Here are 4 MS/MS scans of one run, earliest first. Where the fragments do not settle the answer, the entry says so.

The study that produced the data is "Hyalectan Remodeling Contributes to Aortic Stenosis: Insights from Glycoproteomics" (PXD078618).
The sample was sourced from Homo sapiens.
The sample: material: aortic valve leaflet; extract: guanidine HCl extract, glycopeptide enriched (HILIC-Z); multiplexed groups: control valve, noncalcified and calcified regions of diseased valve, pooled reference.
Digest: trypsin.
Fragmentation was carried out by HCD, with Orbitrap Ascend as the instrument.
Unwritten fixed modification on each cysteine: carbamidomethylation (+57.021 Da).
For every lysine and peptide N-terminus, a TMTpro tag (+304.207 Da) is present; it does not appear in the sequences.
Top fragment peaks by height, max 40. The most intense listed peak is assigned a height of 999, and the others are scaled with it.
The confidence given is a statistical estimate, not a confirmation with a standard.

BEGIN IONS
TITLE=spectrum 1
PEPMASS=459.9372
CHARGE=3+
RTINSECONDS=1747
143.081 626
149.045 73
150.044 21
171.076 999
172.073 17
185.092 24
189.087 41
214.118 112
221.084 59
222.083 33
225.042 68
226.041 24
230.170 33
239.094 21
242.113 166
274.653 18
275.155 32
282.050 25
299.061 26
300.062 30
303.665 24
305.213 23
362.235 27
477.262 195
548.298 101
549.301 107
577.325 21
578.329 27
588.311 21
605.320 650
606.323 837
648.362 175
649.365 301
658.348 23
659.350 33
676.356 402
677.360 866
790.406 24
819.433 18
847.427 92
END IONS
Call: no peptide assigned
Measured neutral mass: 1376.790 Da

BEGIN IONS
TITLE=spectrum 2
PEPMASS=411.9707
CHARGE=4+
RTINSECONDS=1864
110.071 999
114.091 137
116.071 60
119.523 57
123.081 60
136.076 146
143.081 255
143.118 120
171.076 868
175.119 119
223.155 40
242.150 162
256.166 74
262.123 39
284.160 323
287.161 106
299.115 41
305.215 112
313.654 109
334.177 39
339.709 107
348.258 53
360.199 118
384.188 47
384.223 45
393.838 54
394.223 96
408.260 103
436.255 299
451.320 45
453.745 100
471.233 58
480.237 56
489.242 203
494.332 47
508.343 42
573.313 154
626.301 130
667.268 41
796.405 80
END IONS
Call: MHLYGLHEGQR (confident)
Modified residues: only the fixed ones
Theoretical neutral mass: 1643.8527 Da
Taxon: Homo sapiens
Measured neutral mass: 1643.854 Da
Order not shown by the fragments: G9-Q10
Peak annotations: {"175.119": "y1", "360.199": "y3", "489.242": "y4", "626.301": "y5", "313.654": "y5++", "796.405": "y7", "480.237": "y8++", "436.255": "b1", "573.313": "b2", "287.161": "b2++", "453.745": "b5++", "471.233": "y4-H2O", "408.260": "a1", "334.177": "int LYG", "110.071": "Imm-H", "136.076": "Imm-Y", "305.215": "intact tag"}

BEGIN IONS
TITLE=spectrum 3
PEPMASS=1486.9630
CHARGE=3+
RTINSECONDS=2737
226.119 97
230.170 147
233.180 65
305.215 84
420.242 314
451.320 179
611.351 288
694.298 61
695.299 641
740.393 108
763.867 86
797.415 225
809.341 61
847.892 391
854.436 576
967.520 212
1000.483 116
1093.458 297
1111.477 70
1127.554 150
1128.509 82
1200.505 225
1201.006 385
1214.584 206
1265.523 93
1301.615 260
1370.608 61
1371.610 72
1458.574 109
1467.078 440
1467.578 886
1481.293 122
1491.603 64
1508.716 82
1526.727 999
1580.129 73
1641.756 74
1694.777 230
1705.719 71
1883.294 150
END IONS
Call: DCDGGYRPSPLGDSCEDVDECEDPQSSCLGGECK (confident)
Modified residues: only the fixed ones
Theoretical neutral mass: 4457.8584 Da
Taxon: Homo sapiens
Measured neutral mass: 4457.867 Da
Order not shown by the fragments: C2-D3, Y6-R7, P8-D13, S14-D17, V18-D19, E20-E22, P24-Q25
Peak annotations: {"451.320": "y1", "611.351": "y2", "740.393": "y3", "797.415": "y4", "854.436": "y5", "967.520": "y6", "1127.554": "y7", "1214.584": "y8", "1301.615": "y9", "1526.727": "y11", "763.867": "y11++", "1641.756": "y12", "420.242": "b1", "695.299": "b3", "809.341": "b5", "1128.509": "b7", "1694.777": "b13", "847.892": "b13++", "1093.458": "b17++", "1200.505": "b19++", "1467.078": "b23++", "1508.716": "y11-H2O", "1111.477": "b7-NH3", "1458.574": "b23-NH3++", "1481.293": "precursor-NH3+++", "226.119": "int PQ", "305.215": "intact tag", "1201.006": "b19++ M+1", "1467.578": "b23++ M+1"}

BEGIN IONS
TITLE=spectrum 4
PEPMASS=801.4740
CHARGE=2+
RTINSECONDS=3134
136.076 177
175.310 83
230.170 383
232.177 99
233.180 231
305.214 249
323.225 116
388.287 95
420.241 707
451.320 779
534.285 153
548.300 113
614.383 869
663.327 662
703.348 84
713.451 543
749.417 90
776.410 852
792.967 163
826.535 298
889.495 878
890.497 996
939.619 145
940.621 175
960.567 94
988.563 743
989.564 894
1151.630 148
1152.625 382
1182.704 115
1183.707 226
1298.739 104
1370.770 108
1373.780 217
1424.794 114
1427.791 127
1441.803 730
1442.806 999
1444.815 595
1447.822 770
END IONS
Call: DNELLVYK (confident)
Modified residues: only the fixed ones
Theoretical neutral mass: 1600.9322 Da
Taxon: Homo sapiens
Measured neutral mass: 1600.933 Da
Order not shown by the fragments: none
Peak annotations: {"451.320": "y1", "614.383": "y2", "713.451": "y3", "826.535": "y4", "939.619": "y5", "1182.704": "y7", "420.241": "b1", "534.285": "b2", "663.327": "b3", "776.410": "b4", "889.495": "b5", "988.563": "b6", "1151.630": "b7", "960.567": "a6", "792.967": "precursor-NH3++", "136.076": "Imm-Y", "305.214": "intact tag", "890.497": "b5 M+1", "989.564": "b6 M+1"}